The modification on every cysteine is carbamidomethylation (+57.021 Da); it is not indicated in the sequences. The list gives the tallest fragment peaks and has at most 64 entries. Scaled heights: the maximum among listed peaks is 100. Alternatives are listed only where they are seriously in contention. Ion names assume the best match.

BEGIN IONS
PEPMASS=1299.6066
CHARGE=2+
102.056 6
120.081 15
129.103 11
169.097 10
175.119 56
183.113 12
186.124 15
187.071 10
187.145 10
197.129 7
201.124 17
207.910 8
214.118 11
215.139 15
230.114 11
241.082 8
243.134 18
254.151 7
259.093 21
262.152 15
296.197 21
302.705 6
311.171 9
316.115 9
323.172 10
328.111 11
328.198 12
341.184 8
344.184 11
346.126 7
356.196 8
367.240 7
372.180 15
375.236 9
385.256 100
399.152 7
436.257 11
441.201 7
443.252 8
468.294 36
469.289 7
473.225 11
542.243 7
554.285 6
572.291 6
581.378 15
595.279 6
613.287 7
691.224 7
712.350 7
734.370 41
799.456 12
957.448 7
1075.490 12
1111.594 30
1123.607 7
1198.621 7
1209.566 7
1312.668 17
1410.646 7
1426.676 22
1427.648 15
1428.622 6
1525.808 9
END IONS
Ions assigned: {"102.06": "immonium E", "175.12": "y1+", "183.11": "b2-H2O+", "186.12": "int. VN-CO", "187.15": "int. TI-CO", "197.13": "int. TI-H2O", "201.12": "b2+", "214.12": "int. VN", "215.14": "int. TI", "241.08": "int. EE-H2O", "243.13": "int. IE", "259.09": "int. EE", "296.20": "b3-H2O+", "328.11": "int. EES-H2O", "344.18": "int. TIE", "346.13": "int. EES", "367.24": "y3-H2O+", "372.18": "int. IEE", "385.26": "y3+", "443.25": "b4+", "468.29": "y4-H3PO4+", "469.29": "y4-H3PO4+ iso1", "473.23": "int. TIEE", "554.29": "b5-H2O+", "572.29": "b5+", "581.38": "y5-H3PO4+", "712.35": "b7-H2O+", "799.46": "y7-H3PO4+", "957.45": "b10-H2O+", "1111.59": "y10-H3PO4+", "1198.62": "y11-H3PO4+", "1209.57": "y10+", "1312.67": "y13-H3PO4+", "1410.65": "y13+"}
Possible sequences:
* VTIEESASSAVNGGSPTNSMLT[+79.9663]PIR - very high, 99%
Molecular formula: C104H177N30O43PS | Share of listed intensity explained: 63% | Backbone bonds with an ion: 7 of 24 | Observed mass: 2597.199 Da

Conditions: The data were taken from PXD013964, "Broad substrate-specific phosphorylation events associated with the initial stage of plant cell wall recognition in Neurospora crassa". Sample species: Neurospora crassa. Note that the instrument was Q Exactive.